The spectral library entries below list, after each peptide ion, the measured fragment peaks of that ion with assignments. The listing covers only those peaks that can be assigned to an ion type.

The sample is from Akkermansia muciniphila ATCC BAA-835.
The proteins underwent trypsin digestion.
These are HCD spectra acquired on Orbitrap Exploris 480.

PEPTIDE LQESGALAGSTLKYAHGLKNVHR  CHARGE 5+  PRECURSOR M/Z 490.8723
101.071 37 immonium Q
110.071 48 immonium H
129.066 52 int GA
136.076 35 immonium Y
157.133 66 int AL-CO
175.119 105 y1+
185.129 50 int AL
216.099 40 int SGA
225.124 37 b2-NH3+
242.150 136 b2+
258.109 38 int QE
312.179 37 y2+
327.129 73 int QES-H2O
345.141 37 int QES
371.193 33 b3+
412.253 104 y7++
440.213 45 b4-H2O+
479.280 39 y12+++
480.777 76 y8++
512.963 84 y13+++
515.245 59 b5+
516.300 56 y9++
525.293 114 y4+
541.973 129 y14+++
558.292 38 a6+
560.981 619 y15+++
568.275 55 b6-H2O+
569.262 70 b6-NH3+
584.660 999 y16+++
586.282 201 b6+
597.829 156 y10++
622.355 232 y17+++
653.382 99 y5+
661.875 219 y11++
665.039 53 y19+++
699.371 52 b7+
718.419 106 y12++
768.939 75 y13++
812.457 36 y14++
823.490 86 y7+
840.974 130 y15++
876.488 80 y16++
Posterior probability: 0.99

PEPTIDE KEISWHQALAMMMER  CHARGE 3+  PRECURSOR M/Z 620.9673
101.071 386 immonium Q
110.071 434 immonium H
159.092 185 immonium W
175.119 394 y1+
240.133 221 b2-H2O+
391.205 201 b6++
446.720 230 b7-NH3++
455.233 702 b7++
482.238 271 b8-NH3++
490.751 641 b8++
531.750 197 y9-H2O++
566.244 352 y4+
609.284 302 y10++
615.294 233 precursor-NH3+++
697.281 576 y5+
768.321 999 y6+
781.408 823 b6+
802.378 309 y13++
866.899 233 y14++
867.401 295 y14++ isotope
881.405 813 y7+
952.436 973 y8+
1080.494 571 y9+
Posterior probability: 0.99